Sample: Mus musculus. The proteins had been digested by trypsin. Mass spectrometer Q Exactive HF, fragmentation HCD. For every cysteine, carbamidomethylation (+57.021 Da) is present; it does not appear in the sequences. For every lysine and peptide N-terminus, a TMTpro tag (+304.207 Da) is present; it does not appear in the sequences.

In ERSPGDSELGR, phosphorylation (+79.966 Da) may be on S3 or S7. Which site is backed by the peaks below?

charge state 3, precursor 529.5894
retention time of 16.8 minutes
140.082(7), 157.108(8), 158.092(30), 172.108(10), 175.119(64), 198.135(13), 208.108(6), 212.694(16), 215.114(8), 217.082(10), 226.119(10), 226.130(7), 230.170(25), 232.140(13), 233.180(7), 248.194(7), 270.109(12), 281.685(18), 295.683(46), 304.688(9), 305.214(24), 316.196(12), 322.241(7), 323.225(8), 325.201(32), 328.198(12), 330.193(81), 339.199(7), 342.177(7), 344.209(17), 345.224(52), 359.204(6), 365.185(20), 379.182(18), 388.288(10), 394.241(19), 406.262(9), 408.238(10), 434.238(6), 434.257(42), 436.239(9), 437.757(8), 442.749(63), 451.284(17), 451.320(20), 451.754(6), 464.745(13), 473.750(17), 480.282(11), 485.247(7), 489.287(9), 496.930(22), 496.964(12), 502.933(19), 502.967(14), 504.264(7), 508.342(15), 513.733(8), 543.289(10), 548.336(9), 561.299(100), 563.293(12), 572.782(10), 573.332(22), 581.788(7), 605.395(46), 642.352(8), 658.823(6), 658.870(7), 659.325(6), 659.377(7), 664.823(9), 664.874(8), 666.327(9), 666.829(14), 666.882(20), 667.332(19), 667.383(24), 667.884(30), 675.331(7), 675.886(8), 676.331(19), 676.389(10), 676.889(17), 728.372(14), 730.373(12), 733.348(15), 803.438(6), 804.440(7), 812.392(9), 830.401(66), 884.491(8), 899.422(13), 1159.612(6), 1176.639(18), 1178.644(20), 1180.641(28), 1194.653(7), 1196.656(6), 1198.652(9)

Assigned site S3: ERS(ph)PGDSELGR. The ions y5 at 561.299, y6 at 676.331 and y8 at 830.401 fit S3 and not S7.

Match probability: 0.99
Peak identities:
- y1, 175.119
- y2, 232.140
- y3, 345.224
- y5, 561.299
- y6, 676.331
- y7, 733.348
- y8, 830.401
- b1, 434.257
- b2++, 295.683
- b3++, 379.182
- b6++, 513.733
- y1-H2O, 157.108
- y1-NH3, 158.092
- y2-NH3, 215.114
- y3-NH3, 328.198
- y5-H2O, 543.289
- y8-H2O, 812.392
- y9-H3PO4, 899.422
- b2-NH3, 573.332
- b3-H3PO4, 659.377
- b3-H3PO4++, 330.193
- b6-H3PO4++, 464.745
- b8-H3PO4++, 572.782
- a1, 406.262
- precursor-H3PO4+++, 496.930
- int(SE), 217.082
- int(PGD), 270.109
- whole tag, 305.214